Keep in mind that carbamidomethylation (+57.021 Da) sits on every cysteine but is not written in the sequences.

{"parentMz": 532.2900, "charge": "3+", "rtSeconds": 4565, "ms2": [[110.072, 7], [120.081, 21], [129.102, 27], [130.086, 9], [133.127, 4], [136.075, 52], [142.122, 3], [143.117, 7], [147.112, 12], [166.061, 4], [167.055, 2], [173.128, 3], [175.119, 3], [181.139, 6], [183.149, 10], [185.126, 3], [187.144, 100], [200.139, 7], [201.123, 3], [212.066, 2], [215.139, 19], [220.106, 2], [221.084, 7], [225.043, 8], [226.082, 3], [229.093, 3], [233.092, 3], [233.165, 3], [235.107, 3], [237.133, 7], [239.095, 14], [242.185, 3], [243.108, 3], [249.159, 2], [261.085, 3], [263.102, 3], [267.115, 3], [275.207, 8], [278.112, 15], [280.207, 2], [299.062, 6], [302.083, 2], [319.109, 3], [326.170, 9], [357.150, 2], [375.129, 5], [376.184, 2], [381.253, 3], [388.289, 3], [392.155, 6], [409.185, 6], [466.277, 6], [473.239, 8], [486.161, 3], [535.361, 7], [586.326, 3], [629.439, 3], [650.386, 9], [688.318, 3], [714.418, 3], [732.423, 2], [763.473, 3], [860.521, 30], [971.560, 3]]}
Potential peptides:
1. TLYNN[+0.9840]QPIDFLKK (very low)
2. TLYN[+0.9840]NQPIDFLKK (very low)
3. TLYNNQ[+0.9840]PIDFLKK (very low)
4. TLYNNQPIDFLKK as its M+1 isotope (very low)
Source protein: Bleomycin hydrolase (BLMH, Q13867)
Residues: 298-310
Organism: Homo sapiens
Fragment ions for the leading candidate: 187.144 [a2] | 136.075 [immonium Y] | 860.521 [y7] | 129.102 [y1-H2O] | 120.081 [immonium F] | 215.139 [b2] | 278.112 [internal YN] | 147.112 [y1] | 326.170 [internal PID] | 650.386 [y5] | 130.086 [y1-NH3] | 275.207 [y2] | 473.239 [internal PIDF] | 535.361 [y4] | 388.289 [y3] | 263.102 [internal DF] | 763.473 [y6] | 235.107 [internal DF-CO] | 971.560 [y8-NH3] | 242.185 [internal LK] | 586.326 [internal PIDFL] | 714.418 [internal PIDFLK] | 376.184 [internal IDF]

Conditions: The sample was obtained from Homo sapiens. Sample details: material: cultured cells; fraction: HILIC fraction 11. Proteins were cut into peptides with trypsin. Tandem mass spectra were obtained by HCD.